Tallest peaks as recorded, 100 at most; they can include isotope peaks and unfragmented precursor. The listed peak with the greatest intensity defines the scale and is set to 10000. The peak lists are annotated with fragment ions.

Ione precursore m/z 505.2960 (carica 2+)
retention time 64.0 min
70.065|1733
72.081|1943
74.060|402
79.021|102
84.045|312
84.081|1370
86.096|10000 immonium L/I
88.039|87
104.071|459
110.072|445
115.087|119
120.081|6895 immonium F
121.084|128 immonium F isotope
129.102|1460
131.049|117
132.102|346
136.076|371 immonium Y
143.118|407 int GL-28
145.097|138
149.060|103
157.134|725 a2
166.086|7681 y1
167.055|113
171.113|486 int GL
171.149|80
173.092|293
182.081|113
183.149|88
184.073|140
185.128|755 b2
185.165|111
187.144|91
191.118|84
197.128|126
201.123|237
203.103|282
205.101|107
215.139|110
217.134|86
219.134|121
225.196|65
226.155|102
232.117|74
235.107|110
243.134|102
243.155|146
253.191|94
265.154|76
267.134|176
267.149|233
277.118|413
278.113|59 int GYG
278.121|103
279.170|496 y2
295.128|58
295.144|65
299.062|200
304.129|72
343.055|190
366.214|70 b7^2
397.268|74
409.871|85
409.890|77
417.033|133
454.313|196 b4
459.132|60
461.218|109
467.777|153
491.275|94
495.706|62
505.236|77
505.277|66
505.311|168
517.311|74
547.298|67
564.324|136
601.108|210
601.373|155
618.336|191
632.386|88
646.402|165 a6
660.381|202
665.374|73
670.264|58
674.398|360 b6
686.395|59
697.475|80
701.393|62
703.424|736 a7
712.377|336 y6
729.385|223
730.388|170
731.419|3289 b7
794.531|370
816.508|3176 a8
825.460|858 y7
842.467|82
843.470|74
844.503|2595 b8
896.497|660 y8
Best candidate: IAIRGYGLF (0.99)
Mods: none | Elemental formula: C49H76N12O11 | Theoretical neutral mass: 1008.5757 Da | Explained intensity: 70% | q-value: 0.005 | Neutral mass: 1008.577 Da

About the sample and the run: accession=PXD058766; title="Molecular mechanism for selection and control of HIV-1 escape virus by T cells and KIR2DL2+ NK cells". Species in the dataset: Homo sapiens and Human immunodeficiency virus 1. The experiment did not involve protease digestion of the sample. MS used: Q Exactive HF.